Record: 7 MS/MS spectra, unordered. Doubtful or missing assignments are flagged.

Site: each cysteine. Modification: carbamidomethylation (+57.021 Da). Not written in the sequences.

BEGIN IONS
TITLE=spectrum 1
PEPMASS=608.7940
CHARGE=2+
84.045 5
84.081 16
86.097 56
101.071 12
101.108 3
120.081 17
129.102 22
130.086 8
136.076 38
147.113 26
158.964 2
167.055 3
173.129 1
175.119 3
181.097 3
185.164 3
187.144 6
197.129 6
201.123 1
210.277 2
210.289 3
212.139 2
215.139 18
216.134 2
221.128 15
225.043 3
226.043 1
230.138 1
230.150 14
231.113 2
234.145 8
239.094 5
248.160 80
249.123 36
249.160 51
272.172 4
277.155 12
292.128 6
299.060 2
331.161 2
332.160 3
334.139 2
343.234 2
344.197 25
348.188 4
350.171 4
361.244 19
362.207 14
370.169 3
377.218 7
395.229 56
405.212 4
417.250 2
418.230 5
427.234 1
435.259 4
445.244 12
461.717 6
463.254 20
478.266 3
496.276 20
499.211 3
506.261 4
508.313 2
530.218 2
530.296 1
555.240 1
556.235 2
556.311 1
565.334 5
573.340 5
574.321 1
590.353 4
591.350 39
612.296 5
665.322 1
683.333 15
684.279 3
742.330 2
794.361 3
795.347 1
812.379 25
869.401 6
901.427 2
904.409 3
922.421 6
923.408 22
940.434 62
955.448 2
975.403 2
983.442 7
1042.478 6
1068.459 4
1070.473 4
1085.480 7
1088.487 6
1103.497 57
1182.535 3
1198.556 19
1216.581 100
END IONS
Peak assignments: 147.113 y1, 234.145 y2, 348.188 y3, 499.211 y4, 612.296 y5, 683.333 y6, 812.379 y7, 940.434 y8, 1103.497 y9, 277.155 b2, 405.212 b3, 869.401 b7, 983.442 b8, 1070.473 b9, 129.102 y1-H2O, 130.086 y1-NH3, 216.134 y2-H2O, 331.161 y3-NH3, 665.322 y6-H2O, 794.361 y7-H2O, 795.347 y7-NH3, 922.421 y8-H2O, 923.408 y8-NH3, 461.717 y8-H2O^2+, 1085.480 y9-H2O, 249.160 a2, 377.218 a3, 955.448 a8, 1042.478 a9, 1216.581 p, 84.045 imm(E-H2O), 84.081 imm(K-NH3), 86.097 imm(L/I), 101.071 imm(Q), 101.108 imm(K), 136.076 imm(Y)
Best hit: LYQEALENSK with a sodium ion in place of a proton (+21.982 Da) (unlocalised) [highly likely, 90%]
Organism: Candidatus Nitrosocaldus

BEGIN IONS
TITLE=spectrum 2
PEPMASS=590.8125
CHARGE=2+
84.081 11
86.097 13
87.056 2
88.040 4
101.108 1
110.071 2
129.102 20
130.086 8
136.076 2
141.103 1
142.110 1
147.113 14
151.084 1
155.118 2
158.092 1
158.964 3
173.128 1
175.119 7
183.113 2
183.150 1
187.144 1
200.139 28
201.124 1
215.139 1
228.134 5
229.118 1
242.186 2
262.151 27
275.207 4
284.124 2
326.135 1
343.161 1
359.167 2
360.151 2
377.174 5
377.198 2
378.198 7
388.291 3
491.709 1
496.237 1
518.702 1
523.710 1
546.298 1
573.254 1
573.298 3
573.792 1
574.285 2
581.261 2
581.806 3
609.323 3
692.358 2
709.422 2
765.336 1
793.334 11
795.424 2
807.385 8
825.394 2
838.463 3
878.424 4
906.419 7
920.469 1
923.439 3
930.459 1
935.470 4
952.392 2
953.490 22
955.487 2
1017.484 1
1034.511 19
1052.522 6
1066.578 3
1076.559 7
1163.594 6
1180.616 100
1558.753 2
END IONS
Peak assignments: 147.113 y1, 275.207 y2, 388.291 y3, 709.422 y6, 838.463 y7, 953.490 y8, 1066.578 y9, 228.134 b2, 343.161 b3, 793.334 b7, 906.419 b8, 1034.511 b9, 129.102 y1-H2O, 130.086 y1-NH3, 326.135 b3-NH3, 1017.484 b9-NH3, 87.056 a1, 200.139 a2, 765.336 a7, 878.424 a8, 581.806 p-H2O^2+, 1180.616 p, 84.081 imm(K-NH3), 86.097 imm(L/I), 88.040 imm(D), 101.108 imm(K)
Best hit: NIDEVAELKK with a sodium ion in place of a proton (+21.982 Da); the site is not settled [highly likely, 90%]
Organism: Candidatus Nitrosocaldus

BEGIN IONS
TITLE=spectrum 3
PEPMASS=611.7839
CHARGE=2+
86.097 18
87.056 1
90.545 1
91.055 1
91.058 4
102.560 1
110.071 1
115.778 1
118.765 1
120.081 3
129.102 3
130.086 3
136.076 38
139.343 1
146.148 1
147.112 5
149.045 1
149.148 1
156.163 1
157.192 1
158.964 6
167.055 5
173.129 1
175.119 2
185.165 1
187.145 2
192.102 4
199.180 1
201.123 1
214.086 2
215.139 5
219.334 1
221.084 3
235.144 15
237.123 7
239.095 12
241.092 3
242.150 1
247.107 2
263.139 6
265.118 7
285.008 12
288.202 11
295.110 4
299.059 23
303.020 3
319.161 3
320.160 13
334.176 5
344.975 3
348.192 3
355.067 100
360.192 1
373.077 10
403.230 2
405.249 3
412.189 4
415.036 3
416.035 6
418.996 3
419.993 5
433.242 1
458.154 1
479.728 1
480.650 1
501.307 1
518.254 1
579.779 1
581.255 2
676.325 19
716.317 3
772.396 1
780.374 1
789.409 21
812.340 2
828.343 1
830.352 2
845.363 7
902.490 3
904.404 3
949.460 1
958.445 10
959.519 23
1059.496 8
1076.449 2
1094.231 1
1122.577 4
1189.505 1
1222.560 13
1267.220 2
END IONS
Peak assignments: 147.112 y1, 319.161 y3, 581.255 y5, 845.363 y7, 958.445 y8, 479.728 y8^2+, 1059.496 y9, 265.118 b2, 904.404 b7, 1076.449 b9, 129.102 y1-H2O, 130.086 y1-NH3, 676.325 y6-H2O, 828.343 y7-NH3, 247.107 b2-H2O, 360.192 b3-H2O, 237.123 a2, 1222.560 p, 412.189 int E(+21.98)IF, 86.097 imm(L/I), 120.081 imm(F), 136.076 imm(Y)
Best hit: YTIEIFDGDK plus a sodium ion in place of a proton (+21.982 Da), site not determined [highly likely, 90%]
Organism: Candidatus Nitrosocaldus

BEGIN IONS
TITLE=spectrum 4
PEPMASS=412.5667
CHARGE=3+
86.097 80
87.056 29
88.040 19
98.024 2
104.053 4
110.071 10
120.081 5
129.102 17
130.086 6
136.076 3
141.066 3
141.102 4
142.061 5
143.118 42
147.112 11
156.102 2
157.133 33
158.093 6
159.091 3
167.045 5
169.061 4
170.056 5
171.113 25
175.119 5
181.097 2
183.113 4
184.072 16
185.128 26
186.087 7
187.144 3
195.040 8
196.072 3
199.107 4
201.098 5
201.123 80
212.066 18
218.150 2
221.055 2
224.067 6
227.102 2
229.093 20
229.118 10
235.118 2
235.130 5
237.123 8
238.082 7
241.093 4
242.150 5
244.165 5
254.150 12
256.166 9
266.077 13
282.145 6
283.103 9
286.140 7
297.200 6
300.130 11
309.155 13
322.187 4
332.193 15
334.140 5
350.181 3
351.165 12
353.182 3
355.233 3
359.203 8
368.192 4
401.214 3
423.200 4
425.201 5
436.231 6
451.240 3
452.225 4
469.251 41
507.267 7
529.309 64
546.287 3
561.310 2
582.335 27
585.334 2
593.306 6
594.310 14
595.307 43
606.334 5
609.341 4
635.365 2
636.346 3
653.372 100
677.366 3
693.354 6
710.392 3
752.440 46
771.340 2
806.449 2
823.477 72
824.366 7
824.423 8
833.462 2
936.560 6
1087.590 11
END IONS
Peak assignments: 147.112 y1, 218.150 y2, 332.193 y3, 469.251 y4, 235.130 y4^2+, 582.335 y5, 653.372 y6, 752.440 y7, 823.477 y8, 936.560 y9, 229.093 b2, 300.130 b3, 129.102 y1-H2O, 130.086 y1-NH3, 201.123 y2-NH3, 451.240 y4-H2O, 452.225 y4-NH3, 806.449 y8-NH3, 212.066 b2-NH3, 283.103 b3-NH3, 636.346 b7-H2O, 87.056 a1, 201.098 a2, 143.118 int AV-CO, 157.133 int AI-CO, 158.093 int NA-CO, 171.113 int AV, 185.128 int AI, 186.087 int NA, 242.150 int AVA, 256.166 int AIA, 322.187 int AIH, 355.233 int AIAV, 436.231 int AIHN, 86.097 imm(L/I), 110.071 imm(H)
Best hit: NNAIAVAIHNAK [almost certain, 99%]
Elemental formula: C53H90N18O16
Monoisotopic mass: 1234.6782 Da
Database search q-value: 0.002
Organism: Candidatus Nitrosocaldus

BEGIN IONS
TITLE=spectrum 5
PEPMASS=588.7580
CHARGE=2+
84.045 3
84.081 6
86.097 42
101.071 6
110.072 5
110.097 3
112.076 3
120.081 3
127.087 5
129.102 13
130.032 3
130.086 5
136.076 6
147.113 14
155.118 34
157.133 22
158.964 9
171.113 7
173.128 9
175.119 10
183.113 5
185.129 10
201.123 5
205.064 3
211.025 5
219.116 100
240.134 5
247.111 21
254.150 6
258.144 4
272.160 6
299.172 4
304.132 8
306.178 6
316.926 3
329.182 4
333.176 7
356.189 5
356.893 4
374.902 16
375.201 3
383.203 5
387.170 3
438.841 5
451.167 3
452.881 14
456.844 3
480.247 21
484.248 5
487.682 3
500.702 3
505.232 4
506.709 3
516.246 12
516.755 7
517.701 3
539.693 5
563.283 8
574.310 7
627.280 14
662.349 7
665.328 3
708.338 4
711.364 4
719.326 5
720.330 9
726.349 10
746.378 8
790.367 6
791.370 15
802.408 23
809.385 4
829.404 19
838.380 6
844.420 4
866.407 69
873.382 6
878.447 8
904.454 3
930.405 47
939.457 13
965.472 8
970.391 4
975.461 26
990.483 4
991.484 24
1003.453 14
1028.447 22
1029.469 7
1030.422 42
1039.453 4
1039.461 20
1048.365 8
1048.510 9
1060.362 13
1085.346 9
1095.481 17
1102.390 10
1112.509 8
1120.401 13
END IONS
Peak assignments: 147.113 y1, 333.176 y3, 480.247 y4, 873.382 y7, 930.405 y8, 1029.469 y9, 247.111 b2, 304.132 b3, 129.102 y1-H2O, 130.086 y1-NH3, 258.144 y2-H2O, 183.113 b2-CH4SO, 240.134 b3-CH4SO, 219.116 a2, 451.167 int GMVM(+31.99), 84.045 imm(E-H2O), 84.081 imm(K-NH3), 120.081 imm(F)
Best hit: M(+15.99)VGMVM(+31.99)FGEK [about even, 50%]; alternatively M(+15.99)VGM(+31.99)VMFGEK [less likely, 35%]
The site of the modification is ambiguous.
Organism: Candidatus Nitrosocaldus

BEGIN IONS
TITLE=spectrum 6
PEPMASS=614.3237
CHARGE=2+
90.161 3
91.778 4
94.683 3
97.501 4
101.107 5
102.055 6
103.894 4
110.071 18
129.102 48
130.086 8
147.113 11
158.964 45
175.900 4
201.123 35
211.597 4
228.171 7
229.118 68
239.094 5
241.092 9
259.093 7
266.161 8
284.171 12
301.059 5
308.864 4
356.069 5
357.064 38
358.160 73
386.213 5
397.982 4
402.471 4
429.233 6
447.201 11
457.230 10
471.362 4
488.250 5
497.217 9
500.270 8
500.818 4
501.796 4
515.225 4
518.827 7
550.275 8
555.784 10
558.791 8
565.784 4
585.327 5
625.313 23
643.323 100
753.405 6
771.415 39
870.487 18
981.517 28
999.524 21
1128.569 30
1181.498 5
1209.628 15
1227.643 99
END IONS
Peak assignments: 147.113 y1, 284.171 y2, 447.201 y3, 643.323 y5, 771.415 y6, 386.213 y6^2+, 870.487 y7, 999.524 y8, 500.270 y8^2+, 1128.569 y9, 229.118 b2, 358.160 b3, 457.230 b4, 585.327 b5, 129.102 y1-H2O, 130.086 y1-NH3, 266.161 y2-H2O, 981.517 y8-H2O, 555.784 y9-H2O^2+, 201.123 a2, 429.233 a4, 1227.643 p, 228.171 int VK, 259.093 int EE, 488.250 int KPVM(+31.99), 497.217 int PVM(+31.99)H, 101.107 imm(K), 102.055 imm(E), 110.071 imm(H)
Best hit: VEEVKPVM(+31.99)HK [highly likely, 90%]
Elemental formula: C53H90N14O17S
Monoisotopic mass: 1226.6329 Da
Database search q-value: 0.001
Organism: Candidatus Nitrosocaldus

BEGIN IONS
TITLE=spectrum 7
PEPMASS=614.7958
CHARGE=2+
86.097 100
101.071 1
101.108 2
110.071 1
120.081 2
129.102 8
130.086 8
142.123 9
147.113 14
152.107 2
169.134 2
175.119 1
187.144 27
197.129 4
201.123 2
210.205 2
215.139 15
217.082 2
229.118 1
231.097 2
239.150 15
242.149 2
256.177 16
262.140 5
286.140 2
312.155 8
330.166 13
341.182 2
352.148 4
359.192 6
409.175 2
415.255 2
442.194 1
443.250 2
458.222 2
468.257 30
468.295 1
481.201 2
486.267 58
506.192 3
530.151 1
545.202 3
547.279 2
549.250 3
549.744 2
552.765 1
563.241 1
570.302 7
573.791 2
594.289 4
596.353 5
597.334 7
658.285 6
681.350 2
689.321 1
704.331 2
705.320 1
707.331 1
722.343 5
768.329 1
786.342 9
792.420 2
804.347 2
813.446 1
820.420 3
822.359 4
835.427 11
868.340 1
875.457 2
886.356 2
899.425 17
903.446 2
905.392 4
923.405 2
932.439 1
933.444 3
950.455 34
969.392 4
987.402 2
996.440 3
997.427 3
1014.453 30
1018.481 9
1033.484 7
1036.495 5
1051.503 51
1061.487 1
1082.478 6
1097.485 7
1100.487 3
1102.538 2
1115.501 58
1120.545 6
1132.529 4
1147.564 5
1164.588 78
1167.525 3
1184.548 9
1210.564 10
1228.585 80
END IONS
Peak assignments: no assignments
Best hit: no peptide assigned

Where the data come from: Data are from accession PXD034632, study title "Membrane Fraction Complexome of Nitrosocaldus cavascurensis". This one is from Candidatus Nitrosocaldus cavascurensis. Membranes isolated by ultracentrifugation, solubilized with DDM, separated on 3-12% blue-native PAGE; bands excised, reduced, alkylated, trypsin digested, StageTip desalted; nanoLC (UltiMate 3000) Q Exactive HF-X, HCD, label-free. The protease here was trypsin. Charge deconvolution was applied to those fragments whose charge was readable.